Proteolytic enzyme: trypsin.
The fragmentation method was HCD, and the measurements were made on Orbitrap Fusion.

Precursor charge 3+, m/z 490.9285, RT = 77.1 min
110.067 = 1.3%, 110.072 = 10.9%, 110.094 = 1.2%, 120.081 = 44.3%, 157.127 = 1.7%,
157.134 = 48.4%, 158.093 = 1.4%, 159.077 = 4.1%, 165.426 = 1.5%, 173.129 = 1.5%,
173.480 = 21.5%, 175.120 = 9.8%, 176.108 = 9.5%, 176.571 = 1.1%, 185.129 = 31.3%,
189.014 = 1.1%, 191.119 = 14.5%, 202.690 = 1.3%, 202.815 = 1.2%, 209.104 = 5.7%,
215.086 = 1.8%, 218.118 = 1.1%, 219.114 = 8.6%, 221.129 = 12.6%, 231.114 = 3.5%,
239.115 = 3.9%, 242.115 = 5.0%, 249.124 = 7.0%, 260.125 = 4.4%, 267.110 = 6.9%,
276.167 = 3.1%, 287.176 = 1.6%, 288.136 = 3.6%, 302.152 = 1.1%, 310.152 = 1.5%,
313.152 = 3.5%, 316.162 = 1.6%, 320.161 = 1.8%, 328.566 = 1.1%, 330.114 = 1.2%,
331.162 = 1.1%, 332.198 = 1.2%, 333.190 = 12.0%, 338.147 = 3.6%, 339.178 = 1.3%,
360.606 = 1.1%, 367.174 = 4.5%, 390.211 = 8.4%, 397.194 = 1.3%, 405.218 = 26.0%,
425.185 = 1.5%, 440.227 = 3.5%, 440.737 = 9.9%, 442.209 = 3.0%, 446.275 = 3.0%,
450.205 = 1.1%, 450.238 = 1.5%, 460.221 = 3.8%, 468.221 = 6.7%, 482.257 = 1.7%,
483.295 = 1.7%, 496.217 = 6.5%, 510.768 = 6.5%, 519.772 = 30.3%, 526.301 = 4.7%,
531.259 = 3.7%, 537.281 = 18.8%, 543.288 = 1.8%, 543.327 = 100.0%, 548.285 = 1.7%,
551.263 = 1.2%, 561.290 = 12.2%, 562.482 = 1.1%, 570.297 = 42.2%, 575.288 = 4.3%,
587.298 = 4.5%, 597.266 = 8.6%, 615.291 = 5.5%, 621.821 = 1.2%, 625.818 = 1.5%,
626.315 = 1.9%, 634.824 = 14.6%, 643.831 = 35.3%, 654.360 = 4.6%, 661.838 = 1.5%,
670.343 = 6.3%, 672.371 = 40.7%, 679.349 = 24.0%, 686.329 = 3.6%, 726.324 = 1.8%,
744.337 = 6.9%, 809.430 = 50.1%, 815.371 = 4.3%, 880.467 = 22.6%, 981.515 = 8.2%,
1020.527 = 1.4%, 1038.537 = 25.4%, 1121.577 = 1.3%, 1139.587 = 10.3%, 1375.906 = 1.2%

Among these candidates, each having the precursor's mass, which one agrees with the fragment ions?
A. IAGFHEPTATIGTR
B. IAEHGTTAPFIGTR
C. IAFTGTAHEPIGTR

Option C.

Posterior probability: 99%
Explained peaks: y1 +R 175.120, y2 +T 276.167, y3 +G 333.190, y4 +I 446.275, y5 +P 543.327, y6 +E 672.371, y7 +H 809.430, y7(2+) 405.218, y8 +A 880.467, y8(2+) 440.737, y9 +T 981.515, y10 +G 1038.537, y10(2+) 519.772, y11 +T 1139.587, y11(2+) 570.297, y12(2+) +F 643.831, y13(2+) +A 679.349, b2 +IA 185.129, b3 +F 332.198, y1-17 158.093, y3-17 316.162, y5-17 526.301, y6-18 654.360, y9-18(2+) 482.257, y10-18 1020.527, y10-18(2+) 510.768, y11-18 1121.577, y11-18(2+) 561.290, y12-18(2+) 634.824, y13-18(2+) 670.343, a2 157.134, internal TG 159.077, internal AF-28 191.119, internal AH 209.104, internal AF 219.114, internal FT-28 221.129, internal FT-18 231.114, internal HE-28 239.115, internal TGT-18 242.115, internal FT 249.124, internal TGT 260.125, internal HE 267.110, internal AFT-18 302.152, internal TAH 310.152, internal AFT 320.161, internal TGTA 331.162, internal AHE 338.147, internal GTAH 367.174, imm(H) 110.072, imm(F) 120.081